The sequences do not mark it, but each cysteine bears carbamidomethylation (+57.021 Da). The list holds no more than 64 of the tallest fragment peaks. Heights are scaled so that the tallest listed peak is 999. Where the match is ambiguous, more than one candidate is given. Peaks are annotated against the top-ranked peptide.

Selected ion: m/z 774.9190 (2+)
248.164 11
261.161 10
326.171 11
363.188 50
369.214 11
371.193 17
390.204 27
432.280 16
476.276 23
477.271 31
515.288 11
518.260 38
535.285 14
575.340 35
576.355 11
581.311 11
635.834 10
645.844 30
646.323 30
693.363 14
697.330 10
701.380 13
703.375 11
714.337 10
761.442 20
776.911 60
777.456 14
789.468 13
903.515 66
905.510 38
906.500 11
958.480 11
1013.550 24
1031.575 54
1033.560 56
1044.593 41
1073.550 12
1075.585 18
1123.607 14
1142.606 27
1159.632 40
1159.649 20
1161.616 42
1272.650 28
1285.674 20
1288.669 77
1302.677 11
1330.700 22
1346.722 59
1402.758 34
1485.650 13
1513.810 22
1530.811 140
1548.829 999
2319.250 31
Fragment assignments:
248.164	y2
261.161	b2
363.188	y3
371.193	int LEQ
390.204	b3
476.276	y4
518.260	b4
575.340	y5
635.834	y10-H2O++
646.323	b5
693.363	b11-NH3++
701.380	y11++
789.468	y6
903.515	y7
1013.550	y8-H2O
1031.575	y8
1073.550	b8
1142.606	y9-NH3
1159.632	y9
1288.669	y10
1548.829	precursor
Putative IDs:
* FLEQQNK(hib)VLDTK: 0.90
Mods: hydroxyisobutyrylation on K7; Error: +2.5 ppm; Share of listed intensity explained: 64%; Order taken from the database: T11-K12

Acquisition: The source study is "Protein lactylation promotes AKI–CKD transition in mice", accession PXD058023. The sample was taken from Mus musculus. The sample: material: kidney. Proteins were digested with trypsin. MS used: timsTOF Pro. Multiply charged fragments may be listed at their singly charged m/z, since the data were charge-deconvoluted.